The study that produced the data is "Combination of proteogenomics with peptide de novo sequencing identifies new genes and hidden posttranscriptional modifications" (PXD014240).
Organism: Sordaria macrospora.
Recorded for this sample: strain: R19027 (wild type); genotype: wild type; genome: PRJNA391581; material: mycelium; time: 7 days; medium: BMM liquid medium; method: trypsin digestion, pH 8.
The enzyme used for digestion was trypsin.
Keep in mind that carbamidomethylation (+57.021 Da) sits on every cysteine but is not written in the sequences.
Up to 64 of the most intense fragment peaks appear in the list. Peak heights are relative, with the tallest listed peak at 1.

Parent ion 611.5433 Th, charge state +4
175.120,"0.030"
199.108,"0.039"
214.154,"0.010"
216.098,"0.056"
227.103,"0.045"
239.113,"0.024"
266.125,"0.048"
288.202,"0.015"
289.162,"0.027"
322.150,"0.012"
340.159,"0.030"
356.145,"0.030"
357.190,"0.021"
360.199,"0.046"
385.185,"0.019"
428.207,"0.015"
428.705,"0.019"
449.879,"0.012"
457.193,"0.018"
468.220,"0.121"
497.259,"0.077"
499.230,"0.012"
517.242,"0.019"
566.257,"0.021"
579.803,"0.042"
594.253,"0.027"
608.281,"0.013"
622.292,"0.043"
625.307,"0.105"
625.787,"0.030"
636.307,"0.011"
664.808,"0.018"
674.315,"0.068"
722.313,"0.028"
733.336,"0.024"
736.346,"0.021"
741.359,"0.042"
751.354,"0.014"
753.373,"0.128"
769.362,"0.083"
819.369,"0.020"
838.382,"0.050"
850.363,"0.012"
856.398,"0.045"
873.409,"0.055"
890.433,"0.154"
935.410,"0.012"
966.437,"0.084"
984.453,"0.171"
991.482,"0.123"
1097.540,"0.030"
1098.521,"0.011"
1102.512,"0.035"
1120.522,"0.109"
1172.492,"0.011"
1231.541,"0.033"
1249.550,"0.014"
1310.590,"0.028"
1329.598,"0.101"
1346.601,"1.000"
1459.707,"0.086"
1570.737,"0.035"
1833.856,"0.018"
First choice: TTHQPGFSQLPEETHQQHANR
Certainty: very strong
Alternatives: n/a
Modified residues: none | Backbone bonds with an ion: 17 of 20 | Source protein: RNA polymerase II subunit B1 CTD phosphatase RPAP2 homolog (SMACR_07375, A0A8S8ZQC7) | Position in protein: 19-39 | Species: Sordaria macrospora | Order not shown by the fragments: T1-H3, P5-G6
Fragment assignments: {"y1": 175.120, "int PE-CO": 199.108, "int SQ": 216.098, "int PE": 227.103, "int TH": 239.113, "int HQ": 266.125, "y2": 289.162, "b3-H2O": 322.150, "b3": 340.159, "int PEE": 356.145, "y3": 360.199, "b7 2+": 385.185, "b8 2+": 428.705, "int PEET": 457.193, "b4": 468.220, "y4": 497.259, "int PGFSQ": 517.242, "int PEETH": 594.253, "y5-NH3": 608.281, "b6": 622.292, "y5": 625.307, "y11-H2O 2+": 664.808, "int PEETHQ": 722.313, "y6-NH3": 736.346, "b7-H2O": 751.354, "y6": 753.373, "b7": 769.362, "b8-H2O": 838.382, "b8": 856.398, "y7-NH3": 873.409, "y7": 890.433, "b9-H2O": 966.437, "b9": 984.453, "y8": 991.482, "b10": 1097.540, "y9-H2O": 1102.512, "y9": 1120.522, "y10-H2O": 1231.541, "y10": 1249.550, "y11-NH3": 1329.598, "y11": 1346.601, "y12": 1459.707, "y13-NH3": 1570.737}